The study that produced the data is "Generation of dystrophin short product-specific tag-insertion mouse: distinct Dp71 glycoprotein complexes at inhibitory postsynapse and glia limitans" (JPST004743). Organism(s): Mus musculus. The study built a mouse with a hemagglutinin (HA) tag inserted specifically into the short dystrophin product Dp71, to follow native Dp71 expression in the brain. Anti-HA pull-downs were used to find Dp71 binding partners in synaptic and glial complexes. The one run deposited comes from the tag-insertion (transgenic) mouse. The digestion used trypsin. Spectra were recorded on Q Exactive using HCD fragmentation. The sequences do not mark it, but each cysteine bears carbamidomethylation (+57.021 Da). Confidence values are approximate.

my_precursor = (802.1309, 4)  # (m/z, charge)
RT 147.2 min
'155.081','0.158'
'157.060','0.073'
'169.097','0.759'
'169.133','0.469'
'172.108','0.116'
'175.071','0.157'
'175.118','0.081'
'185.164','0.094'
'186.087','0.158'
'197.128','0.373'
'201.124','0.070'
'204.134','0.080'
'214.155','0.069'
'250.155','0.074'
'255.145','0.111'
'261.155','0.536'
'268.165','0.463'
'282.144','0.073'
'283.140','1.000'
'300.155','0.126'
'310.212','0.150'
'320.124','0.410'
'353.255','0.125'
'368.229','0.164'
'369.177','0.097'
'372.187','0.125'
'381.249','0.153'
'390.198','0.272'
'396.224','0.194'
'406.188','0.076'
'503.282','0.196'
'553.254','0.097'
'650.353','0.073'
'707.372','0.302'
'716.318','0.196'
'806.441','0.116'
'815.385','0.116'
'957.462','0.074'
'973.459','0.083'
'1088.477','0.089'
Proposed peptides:
* LTADKSSSTAYM[Oxidation]QLSSLTSEDSAVYFCAR | 0.90
Mods: oxidation on M12
Precursor error: +11.0 ppm
Measured neutral mass: 3204.494 Da
Specificity: one end was not made by the enzyme
Fragment ions:
268.165,b3-H2O
197.128,b2-H2O
390.198,int(KSSS)
716.318,y5
300.155,b6-NH3(2+)
815.385,y6
553.254,y4
1088.477,y9
973.459,y8
175.118,y1
406.188,y3